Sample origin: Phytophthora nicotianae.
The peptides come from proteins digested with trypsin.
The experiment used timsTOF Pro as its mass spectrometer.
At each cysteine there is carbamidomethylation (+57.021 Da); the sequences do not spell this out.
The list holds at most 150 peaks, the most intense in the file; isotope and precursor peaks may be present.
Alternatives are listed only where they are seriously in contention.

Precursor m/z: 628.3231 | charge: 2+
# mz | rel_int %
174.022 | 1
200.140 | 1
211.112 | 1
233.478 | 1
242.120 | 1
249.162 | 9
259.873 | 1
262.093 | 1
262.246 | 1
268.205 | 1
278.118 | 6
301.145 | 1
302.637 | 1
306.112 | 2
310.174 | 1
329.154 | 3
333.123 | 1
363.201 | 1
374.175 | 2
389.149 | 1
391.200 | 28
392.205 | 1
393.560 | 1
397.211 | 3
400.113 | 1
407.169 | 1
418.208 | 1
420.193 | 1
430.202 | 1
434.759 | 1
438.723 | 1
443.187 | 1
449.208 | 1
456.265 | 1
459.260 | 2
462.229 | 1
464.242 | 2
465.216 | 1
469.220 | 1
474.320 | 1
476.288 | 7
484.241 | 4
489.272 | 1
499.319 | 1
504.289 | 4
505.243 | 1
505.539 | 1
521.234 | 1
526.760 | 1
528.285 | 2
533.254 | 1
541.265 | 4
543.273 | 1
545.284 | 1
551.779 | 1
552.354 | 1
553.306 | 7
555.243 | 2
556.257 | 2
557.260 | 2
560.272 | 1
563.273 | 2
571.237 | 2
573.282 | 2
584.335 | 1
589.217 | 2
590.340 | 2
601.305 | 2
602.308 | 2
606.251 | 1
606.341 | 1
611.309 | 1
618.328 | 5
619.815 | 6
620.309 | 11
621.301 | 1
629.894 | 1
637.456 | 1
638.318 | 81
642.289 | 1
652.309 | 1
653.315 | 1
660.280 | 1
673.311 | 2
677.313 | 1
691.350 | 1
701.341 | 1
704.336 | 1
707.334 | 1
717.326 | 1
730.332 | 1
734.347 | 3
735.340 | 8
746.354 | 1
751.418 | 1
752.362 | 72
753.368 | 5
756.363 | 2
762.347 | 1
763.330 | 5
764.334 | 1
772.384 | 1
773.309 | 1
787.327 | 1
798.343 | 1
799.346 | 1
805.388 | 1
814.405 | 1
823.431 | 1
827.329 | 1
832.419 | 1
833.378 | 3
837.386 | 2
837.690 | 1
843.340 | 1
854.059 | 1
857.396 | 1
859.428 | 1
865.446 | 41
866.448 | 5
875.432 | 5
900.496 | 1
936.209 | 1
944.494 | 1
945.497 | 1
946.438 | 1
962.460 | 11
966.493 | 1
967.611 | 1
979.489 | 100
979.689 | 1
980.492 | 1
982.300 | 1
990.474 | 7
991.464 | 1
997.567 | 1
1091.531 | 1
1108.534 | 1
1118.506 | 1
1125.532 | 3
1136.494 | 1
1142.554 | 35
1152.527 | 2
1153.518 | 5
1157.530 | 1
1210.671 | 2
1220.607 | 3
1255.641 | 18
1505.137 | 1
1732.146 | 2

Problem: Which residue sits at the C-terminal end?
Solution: Lysine (K).

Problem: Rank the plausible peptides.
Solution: LYNINPGSSYK
Certainty: confident

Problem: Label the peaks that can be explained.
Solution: {"249.162": "a2+", "310.174": "y2+", "363.201": "a3+", "374.175": "b3-NH3+", "391.200": "b3+", "392.205": "b3+ isotope", "397.211": "y3+", "476.288": "a4+", "484.241": "y4+", "504.289": "b4+", "505.243": "internal YNIN", "541.265": "y5+", "563.273": "y10-NH3++", "601.305": "b5-NH3+", "602.308": "b5-NH3+ isotope", "618.328": "b5+", "619.815": "p-NH3++", "620.309": "y6-H2O+", "638.318": "y6+", "734.347": "y7-H2O+", "735.340": "y7-NH3+", "752.362": "y7+", "753.368": "y7+ isotope", "859.428": "b8+", "865.446": "y8+", "866.448": "y8+ isotope", "962.460": "y9-NH3+", "979.489": "y9+", "980.492": "y9+ isotope", "1091.531": "b10-H2O+", "1125.532": "y10-NH3+", "1142.554": "y10+", "1255.641": "p+"}

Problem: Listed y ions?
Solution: y2, y3, y4, y5, y6, y7, y8, y9 and y10.

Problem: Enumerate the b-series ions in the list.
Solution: b3, b4, b5 and b8.

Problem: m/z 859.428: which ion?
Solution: The signal at m/z 859.428 corresponds to b8+, namely the first 8 residues (LYNINPGS), charge 1+.

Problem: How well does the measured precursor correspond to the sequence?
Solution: We calculate m/z 628.3195, so the error is +5.7 ppm.